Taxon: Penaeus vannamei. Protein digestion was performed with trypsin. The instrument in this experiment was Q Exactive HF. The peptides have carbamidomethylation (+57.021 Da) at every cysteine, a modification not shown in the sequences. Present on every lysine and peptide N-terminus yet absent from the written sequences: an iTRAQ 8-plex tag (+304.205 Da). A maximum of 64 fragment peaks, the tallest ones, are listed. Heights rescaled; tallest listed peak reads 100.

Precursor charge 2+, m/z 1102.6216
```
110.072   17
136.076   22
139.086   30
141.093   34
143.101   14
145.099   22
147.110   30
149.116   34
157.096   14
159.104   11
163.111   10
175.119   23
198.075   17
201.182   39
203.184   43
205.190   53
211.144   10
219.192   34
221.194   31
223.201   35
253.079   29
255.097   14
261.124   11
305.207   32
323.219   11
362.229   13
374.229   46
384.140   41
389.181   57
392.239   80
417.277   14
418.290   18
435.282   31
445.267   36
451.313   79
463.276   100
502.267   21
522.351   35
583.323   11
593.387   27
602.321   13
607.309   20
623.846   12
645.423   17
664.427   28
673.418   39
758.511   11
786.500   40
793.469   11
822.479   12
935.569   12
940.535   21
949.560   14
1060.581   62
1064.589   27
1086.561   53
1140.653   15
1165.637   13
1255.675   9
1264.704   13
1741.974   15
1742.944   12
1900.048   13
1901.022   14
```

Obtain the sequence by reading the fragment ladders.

Precursor record: m/z 1102.6216 | charge 2+ | neutral mass 2203.229 Da.

y-ion series, C-terminus onward, starting at 19.018 (water plus a proton):
y1 451.313: +432.295 = K(+304.21)
y2 522.351: +71.038 = A
y3 593.387: +71.036 = A
y4 664.427: +71.040 = A
y5 793.469: +129.042 = E
y6 940.535: +147.066 = F
y8 1140.653: +200.118 = a mass that would fit L/I + S, or T + V
y9 1255.675: +115.022 = D
y 1741.974: +486.299 = a gap of unknown composition
From the final y ion to the whole peptide (MH+): 462.26 = a mass that would fit A + S, or G + T, after taking off the terminal +304.21

b series, read from the N-terminus, beginning at a proton (1.007):
b1 392.239: +391.232 = S with the terminal +304.21
b2 463.276: +71.037 = A
b4 673.418: +210.142 = a mass that would fit L/I + P
b5 786.500: +113.082 = L/I
b6 949.560: +163.060 = Y
b7 1064.589: +115.029 = D
b8 1165.637: +101.048 = T
b9 1264.704: +99.067 = V

These singly charged ions give only part of the sequence: SA<210.142>LYDTVFEAAAK. L stands for leucine or isoleucine, which have the same mass.

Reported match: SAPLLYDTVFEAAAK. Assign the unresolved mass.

PL weighs 210.137, for the gap of 210.142.
The whole peptide comes to 2203.235 Da, against 2203.229 measured.

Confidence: 0.99
Identified fragments: Imm-Y at 136.076 | b1 at 392.239 | a2 at 435.282 | b2-H2O at 445.267 | y1 at 451.313 | b2 at 463.276 | y2 at 522.351 | y3 at 593.387 | a4 at 645.423 | y4 at 664.427 | b4 at 673.418 | b5 at 786.500 | y5 at 793.469 | y6 at 940.535 | b6 at 949.560 | b7 at 1064.589 | y8 at 1140.653 | b8 at 1165.637 | y9 at 1255.675 | b9 at 1264.704 | y13 at 1741.974